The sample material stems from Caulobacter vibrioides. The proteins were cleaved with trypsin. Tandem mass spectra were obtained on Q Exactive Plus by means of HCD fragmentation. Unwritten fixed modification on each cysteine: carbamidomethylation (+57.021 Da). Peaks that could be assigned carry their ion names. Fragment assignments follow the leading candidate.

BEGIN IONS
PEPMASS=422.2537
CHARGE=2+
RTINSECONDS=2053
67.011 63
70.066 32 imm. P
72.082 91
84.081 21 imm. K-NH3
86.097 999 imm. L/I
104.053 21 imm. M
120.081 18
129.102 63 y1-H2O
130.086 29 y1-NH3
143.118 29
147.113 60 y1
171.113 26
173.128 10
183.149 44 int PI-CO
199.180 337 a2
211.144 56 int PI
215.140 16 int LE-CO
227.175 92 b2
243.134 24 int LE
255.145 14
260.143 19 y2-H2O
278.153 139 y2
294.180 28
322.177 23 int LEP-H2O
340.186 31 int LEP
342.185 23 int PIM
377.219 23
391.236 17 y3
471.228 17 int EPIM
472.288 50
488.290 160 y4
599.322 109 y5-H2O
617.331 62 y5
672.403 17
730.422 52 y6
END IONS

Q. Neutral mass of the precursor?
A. It is 842.493 Da, since (m/z − 1.00728) × 2 gives that value.

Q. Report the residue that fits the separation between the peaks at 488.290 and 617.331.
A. A difference of 129.041 is observed; it matches glutamate (E), residue mass 129.043.

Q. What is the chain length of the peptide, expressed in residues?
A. It contains 7 residues.

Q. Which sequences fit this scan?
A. LLEPIMK (confident, 99%)

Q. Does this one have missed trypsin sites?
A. The peptide contains none.

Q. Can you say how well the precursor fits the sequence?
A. A theoretical m/z of 422.2541 puts the error at -0.8 ppm.

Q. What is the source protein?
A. Elongation factor G (fusA, B8H414), residues 601 to 607.